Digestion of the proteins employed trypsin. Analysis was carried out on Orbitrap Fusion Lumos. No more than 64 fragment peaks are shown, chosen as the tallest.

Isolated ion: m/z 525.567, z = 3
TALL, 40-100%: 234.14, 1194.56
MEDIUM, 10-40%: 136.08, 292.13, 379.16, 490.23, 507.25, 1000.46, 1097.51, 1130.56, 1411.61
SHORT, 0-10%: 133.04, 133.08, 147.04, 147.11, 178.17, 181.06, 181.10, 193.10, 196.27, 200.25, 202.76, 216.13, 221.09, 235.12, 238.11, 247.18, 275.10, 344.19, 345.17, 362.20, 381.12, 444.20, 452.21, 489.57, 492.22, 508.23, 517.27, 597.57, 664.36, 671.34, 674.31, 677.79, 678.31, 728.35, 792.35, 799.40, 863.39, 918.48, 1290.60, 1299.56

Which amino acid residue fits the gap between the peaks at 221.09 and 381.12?
Here the gap is 160.03, a match for cysteine (C) with carbamidomethylation with its residue mass of 160.03.

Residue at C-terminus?
The residue is arginine (R).

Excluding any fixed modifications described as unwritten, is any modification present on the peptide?
Yes, list carbamidomethylation on C3 and oxidation on M13.

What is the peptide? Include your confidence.
YGC(cam)PPHAGGGIGM(ox)ER (prob. 99%)

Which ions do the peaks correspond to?
immonium C(cam) 133.04 | immonium Y 136.08 | a2 193.10 | b2 221.09 | int PH 235.12 | b3 381.12 | y10-NH3(2+) 492.22 | y7-CH4SO 671.34 | y13(2+) 677.79 | y6 678.31 | y8 792.35 | y9-CH4SO 799.40 | y9 863.39 | y10 1000.46 | y11 1097.51 | y12-CH4SO 1130.56 | y12 1194.56 | y13-CH4SO 1290.60 | y14 1411.61

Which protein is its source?
Aspartate--tRNA ligase, cytoplasmic (AspRS, Q9XYM1), residues 491 to 505.

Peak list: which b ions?
b2 and b3.

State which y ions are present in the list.
y6, y8, y9, y10, y11, y12, y13 and y14.

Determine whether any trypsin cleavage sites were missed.
No site was missed.